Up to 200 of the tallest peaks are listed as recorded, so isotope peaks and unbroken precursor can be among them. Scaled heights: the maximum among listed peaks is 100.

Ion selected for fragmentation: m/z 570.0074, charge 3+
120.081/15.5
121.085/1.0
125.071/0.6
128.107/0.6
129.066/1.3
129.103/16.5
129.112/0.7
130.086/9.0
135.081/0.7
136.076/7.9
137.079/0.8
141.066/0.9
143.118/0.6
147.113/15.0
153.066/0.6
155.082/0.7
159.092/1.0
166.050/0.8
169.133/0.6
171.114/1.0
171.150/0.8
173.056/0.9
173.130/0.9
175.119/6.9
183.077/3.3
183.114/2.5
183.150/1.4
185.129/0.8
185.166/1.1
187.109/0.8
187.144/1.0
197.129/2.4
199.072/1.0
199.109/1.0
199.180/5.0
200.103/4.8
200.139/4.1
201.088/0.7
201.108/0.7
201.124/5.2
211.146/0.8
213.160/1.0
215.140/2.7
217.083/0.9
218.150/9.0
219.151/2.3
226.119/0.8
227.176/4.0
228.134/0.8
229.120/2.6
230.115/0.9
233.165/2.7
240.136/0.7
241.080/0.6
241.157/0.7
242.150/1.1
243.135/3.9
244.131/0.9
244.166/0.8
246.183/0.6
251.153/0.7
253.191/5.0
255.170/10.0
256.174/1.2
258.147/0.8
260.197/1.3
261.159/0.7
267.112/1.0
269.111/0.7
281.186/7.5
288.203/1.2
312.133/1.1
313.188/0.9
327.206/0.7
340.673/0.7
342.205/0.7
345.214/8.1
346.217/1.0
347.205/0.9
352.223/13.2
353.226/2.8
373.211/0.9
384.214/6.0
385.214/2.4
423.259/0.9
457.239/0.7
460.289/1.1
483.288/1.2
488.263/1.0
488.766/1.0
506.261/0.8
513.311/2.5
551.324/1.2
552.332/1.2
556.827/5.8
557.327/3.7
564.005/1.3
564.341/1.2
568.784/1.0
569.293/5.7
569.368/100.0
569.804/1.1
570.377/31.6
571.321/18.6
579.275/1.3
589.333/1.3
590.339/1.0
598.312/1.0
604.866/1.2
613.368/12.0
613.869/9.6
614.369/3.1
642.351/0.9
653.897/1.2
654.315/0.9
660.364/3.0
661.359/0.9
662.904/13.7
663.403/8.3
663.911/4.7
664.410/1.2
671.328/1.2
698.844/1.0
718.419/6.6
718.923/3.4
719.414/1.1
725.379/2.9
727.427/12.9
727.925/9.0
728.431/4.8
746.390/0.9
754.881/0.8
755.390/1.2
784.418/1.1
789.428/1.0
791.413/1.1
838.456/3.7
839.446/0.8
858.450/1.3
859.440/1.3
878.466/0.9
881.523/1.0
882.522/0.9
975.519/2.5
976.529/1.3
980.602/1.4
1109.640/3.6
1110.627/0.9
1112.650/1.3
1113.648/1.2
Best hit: (+27.99)-LLEVLSGERLPKPTK
Confidence: fair
Measured neutral mass: 1707.000 Da
Annotation: 129.10 (y(1)-H2O), 147.11 (y(1)), 662.90 (y(12)++), 727.43 (y(13)++), 613.37 (y(11)++), 255.17 (b(2)), 613.87 (y(11)++ 13C), 727.93 (y(13)++ 13C), 130.09 (y(1)-NH3), 663.40 (y(12)++ 13C), 345.21 (y(3)), 718.42 (y(13)-H2O++), 384.21 (b(3)), 556.83 (y(10)++), 728.43 (y(13)++ 13C2), 227.18 (a(2)), 557.33 (y(10)++ 13C), 718.92 (y(13)-H2O++ 13C), 614.37 (y(11)++ 13C2), 513.31 (y(9)++), 385.21 (b(3) 13C), 1112.65 (y(10)), 564.01 (prec-H2O+++), 564.34 (prec-H2O+++ 13C), 1113.65 (y(10) 13C), 653.90 (y(12)-H2O++), 256.17 (b(2) 13C), 483.29 (b(4)), 346.22 (y(3) 13C), 258.15 (int(LSG)), 342.21 (int(LEV)), 327.21 (y(3)-H2O), 129.11 (immonium R), 240.14 (int(LSG-H2O))

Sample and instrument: The study covers Homo sapiens and Mus musculus. Sample details: strain: hiPSC-derived induced neurons; material: induced neurons; time: 3 weeks; extract: postsynaptic density fraction. Digestion of the proteins employed trypsin. Instrument: Q Exactive, HCD.